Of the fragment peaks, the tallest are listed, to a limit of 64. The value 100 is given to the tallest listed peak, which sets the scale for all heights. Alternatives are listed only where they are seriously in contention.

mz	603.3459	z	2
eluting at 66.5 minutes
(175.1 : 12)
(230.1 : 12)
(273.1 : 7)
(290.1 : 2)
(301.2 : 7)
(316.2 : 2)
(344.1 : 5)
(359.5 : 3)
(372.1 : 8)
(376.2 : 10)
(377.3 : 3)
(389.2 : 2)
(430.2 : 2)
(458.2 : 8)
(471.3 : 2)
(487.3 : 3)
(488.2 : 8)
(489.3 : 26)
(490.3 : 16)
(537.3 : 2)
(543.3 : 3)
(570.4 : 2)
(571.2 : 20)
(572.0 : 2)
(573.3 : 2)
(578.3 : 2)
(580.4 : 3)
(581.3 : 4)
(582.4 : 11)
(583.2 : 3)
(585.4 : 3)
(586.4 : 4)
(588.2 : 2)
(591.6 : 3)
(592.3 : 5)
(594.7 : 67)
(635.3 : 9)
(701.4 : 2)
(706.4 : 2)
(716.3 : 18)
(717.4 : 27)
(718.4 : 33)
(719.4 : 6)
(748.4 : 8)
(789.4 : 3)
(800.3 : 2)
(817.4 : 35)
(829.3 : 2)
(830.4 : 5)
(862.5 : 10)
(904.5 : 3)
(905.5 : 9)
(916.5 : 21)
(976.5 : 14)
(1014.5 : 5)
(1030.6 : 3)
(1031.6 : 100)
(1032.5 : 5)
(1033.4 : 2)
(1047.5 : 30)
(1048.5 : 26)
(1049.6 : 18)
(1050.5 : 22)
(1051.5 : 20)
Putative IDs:
1) [TMT6plex]-NNLFVVDR	99%
Mods: a TMT 6/10/11-plex tag on the N-terminus
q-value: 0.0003
Species: Homo sapiens
Observed mass: 1204.677 Da
Order not fixed by the main ion series: none
Marked peaks: 175.1 is y1; 273.1 is y2-17; 290.1 is y2; 316.2 is a1; 344.1 is b1; 372.1 is y3-17; 389.2 is y3; 430.2 is a2; 458.2 is b2; 471.3 is y4-17; 488.2 is y4; 543.3 is a3; 571.2 is b3; 594.7 is precursor-18^2; 635.3 is y5; 701.4 is b4-17; 718.4 is b4; 719.4 is b4+i; 748.4 is y6; 800.3 is b5-17; 817.4 is b5; 862.5 is y7; 916.5 is b6; 1014.5 is b7-17; 1031.6 is b7; 1032.5 is b7+i

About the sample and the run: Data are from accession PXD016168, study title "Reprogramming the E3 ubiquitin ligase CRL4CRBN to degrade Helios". Sample from Homo sapiens. Sample conditions: run type: fraction series; strain: Jurkat; material: cells; health: T-cell acute lymphoblastic leukemia cell line; time: 4 hours; tmt channels: vehicle (DMSO) x3, ALV1 1 µM, ALV2 1 µM; fraction: 5. Digestion protease: trypsin. The spectra come from Orbitrap Fusion Lumos, and fragmentation was by CID. Expect fragment mass errors of up to 0.5 m/z.